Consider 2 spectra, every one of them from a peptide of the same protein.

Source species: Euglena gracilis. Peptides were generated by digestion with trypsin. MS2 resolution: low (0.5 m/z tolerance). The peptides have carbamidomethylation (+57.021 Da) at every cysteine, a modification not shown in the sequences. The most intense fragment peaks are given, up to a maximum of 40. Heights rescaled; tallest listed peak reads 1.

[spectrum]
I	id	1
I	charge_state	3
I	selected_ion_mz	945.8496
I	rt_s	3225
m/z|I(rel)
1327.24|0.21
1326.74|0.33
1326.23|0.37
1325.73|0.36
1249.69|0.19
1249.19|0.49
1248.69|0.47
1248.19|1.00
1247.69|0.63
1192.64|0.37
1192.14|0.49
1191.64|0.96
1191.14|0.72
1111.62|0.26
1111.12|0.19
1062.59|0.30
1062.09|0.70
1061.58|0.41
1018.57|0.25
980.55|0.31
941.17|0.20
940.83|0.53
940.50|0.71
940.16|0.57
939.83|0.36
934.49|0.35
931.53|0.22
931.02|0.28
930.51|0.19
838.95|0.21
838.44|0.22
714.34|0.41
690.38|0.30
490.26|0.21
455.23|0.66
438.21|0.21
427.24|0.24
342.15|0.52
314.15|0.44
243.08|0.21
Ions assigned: 490.26 [y4] | 690.38 [y6 +VT] | 931.53 [y8 +QI] | 1018.57 [y9 +S] | 838.44 [y16++] | 931.02 [y18++ +AI] | 980.55 [y19++ +V] | 1062.09 [y20++ +Y] | 1111.62 [y21++ +V] | 1191.14 [y22++ +C] | 1247.69 [y23++ +I] | 1325.73 [y25++ +GV] | 243.08 [b3 +GQG] | 342.15 [b4 +V] | 455.23 [b5 +I] | 714.34 [b7 +CV] | 438.21 [b5-NH3] | 427.24 [a5] | 940.16 [precursor-H2O+++]
Likeliest peptide: GQGVICVYVAIGQKASSVSQIVTTLEK
Reliability: 99%

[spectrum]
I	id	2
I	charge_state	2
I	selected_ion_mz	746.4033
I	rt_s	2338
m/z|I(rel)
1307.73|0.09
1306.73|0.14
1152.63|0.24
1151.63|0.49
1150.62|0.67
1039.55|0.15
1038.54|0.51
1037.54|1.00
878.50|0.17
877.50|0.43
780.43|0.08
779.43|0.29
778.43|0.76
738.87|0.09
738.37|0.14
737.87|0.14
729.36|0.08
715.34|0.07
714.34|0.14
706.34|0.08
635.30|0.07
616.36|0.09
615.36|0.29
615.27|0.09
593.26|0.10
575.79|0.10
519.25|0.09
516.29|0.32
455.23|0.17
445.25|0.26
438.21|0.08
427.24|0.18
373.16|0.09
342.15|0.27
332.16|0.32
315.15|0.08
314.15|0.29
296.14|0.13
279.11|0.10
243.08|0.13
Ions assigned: 332.16 [y3 +GQK] | 445.25 [y4 +I] | 516.29 [y5 +A] | 778.43 [y7 +YV] | 877.50 [y8 +V] | 1037.54 [y9 +C] | 519.25 [y9++] | 1150.62 [y10 +I] | 575.79 [y10++] | 1306.73 [y12 +GV] | 243.08 [b3 +GQG] | 342.15 [b4 +V] | 455.23 [b5 +I] | 714.34 [b7 +CV] | 438.21 [b5-NH3] | 314.15 [a4 or y3-H2O] | 427.24 [a5 or y4-H2O] | 615.27 [b6 or y6] | 738.37 [precursor-NH3++] | 715.34 [b7 isotope] | 779.43 [y7 isotope] | 878.50 [y8 isotope] | 1038.54 [y9 isotope] | 1151.63 [y10 isotope] | 1307.73 [y12 isotope]
Likeliest peptide: GQGVICVYVAIGQK
Reliability: 99%

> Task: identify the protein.
ATP synthase subunit alpha, chloroplastic (atpA, P30392).

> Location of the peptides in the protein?
GQGVICVYVAIGQK (189-202), GQGVICVYVAIGQKASSVSQIVTTLEK (189-215).

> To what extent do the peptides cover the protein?
Of 506 residues, they cover 27 (5%).